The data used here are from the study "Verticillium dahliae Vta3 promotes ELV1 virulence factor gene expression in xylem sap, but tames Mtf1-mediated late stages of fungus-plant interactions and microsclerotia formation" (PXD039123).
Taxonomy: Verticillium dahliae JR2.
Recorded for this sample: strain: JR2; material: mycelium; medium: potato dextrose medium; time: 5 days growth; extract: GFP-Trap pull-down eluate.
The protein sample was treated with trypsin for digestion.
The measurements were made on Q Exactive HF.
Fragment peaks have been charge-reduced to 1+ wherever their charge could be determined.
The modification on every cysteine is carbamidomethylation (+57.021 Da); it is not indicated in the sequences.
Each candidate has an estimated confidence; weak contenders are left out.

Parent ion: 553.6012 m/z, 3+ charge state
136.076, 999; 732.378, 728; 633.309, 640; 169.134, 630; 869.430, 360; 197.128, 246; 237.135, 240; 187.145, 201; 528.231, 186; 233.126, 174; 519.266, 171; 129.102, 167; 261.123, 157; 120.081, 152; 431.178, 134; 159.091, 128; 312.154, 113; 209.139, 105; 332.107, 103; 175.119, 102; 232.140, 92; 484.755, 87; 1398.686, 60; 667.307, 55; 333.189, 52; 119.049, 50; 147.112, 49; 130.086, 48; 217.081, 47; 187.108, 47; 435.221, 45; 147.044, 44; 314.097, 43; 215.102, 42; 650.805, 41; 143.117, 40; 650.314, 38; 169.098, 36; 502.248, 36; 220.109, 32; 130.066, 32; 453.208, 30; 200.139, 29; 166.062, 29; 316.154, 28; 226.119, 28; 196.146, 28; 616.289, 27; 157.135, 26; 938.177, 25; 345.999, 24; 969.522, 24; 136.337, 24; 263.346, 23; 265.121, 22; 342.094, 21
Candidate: YPVDTDVHVNWTGR - 99%
Modifications: none
Formula: C74H107N21O23
Mass error: -1.9 ppm
Explained intensity: 81%
Bond coverage: 9 of 13
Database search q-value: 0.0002
Observed mass: 1657.782 Da
Order taken from the database: Y1-P2, V3-D6
Peak identities: 136.076 Y immonium, 159.091 W immonium, 169.134 internal-PV-CO, 175.119 y1, 187.108 internal-VD-CO, 197.128 internal-PV, 209.139 internal-VH-CO, 215.102 internal-VD, 217.081 internal-DT, 232.140 y2, 233.126 a2, 237.135 internal-VH, 261.123 b2, 312.154 internal-PVD, 314.097 internal-DTD-H2O, 332.107 internal-DTD, 333.189 y3, 431.178 internal-VDTD, 435.221 y7++, 453.208 internal-TDVH, 484.755 y8++, 519.266 y4, 528.231 internal-PVDTD, 616.289 y5-NH3, 633.309 y5, 732.378 y6, 869.430 y7, 1398.686 y12